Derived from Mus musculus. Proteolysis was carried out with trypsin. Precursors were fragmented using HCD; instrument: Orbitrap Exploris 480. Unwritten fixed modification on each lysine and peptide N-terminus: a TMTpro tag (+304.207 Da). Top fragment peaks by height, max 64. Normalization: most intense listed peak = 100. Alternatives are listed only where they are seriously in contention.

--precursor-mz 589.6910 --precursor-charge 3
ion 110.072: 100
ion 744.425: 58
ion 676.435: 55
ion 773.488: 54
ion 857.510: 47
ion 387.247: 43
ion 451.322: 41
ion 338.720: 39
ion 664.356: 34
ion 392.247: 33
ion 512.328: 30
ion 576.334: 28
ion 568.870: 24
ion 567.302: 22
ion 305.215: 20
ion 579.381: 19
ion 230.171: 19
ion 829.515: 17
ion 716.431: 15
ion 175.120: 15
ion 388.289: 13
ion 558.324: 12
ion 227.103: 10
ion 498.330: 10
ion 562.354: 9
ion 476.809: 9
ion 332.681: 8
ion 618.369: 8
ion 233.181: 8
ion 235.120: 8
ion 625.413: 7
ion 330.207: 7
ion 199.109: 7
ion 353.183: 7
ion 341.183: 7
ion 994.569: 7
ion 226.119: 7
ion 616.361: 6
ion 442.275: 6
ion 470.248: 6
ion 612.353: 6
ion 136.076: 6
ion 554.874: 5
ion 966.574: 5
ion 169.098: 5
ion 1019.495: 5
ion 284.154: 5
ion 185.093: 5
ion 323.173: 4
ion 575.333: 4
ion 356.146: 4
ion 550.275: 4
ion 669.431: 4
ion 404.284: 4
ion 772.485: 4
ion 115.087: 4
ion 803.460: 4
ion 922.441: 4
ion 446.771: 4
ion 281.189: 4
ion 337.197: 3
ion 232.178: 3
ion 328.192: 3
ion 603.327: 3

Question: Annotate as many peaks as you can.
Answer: 110.072 imm. H, 169.098 int(PA), 185.093 int(PS), 226.119 int(PQ), 235.120 int(HP), 305.215 tag ion, 323.173 int(PPQ), 330.207 y3-NH3(2+), 338.720 y3(2+), 353.183 int(PSPA), 387.247 y4(2+), 392.247 b1, 451.322 y1, 558.324 b3-H2O, 562.354 y2-NH3, 576.334 b3, 579.381 y2, 603.327 int(PSPALH), 676.435 y3, 716.431 a5, 744.425 b5, 773.488 y4, 829.515 a6, 857.510 b6, 966.574 a7, 994.569 b7

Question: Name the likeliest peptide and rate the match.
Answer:
  SPSPALHPPQK (0.99)

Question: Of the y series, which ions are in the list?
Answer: y1, y2, y3 and y4.

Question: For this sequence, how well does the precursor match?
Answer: The calculated m/z comes out at 589.6851, for an error of +9.9 ppm.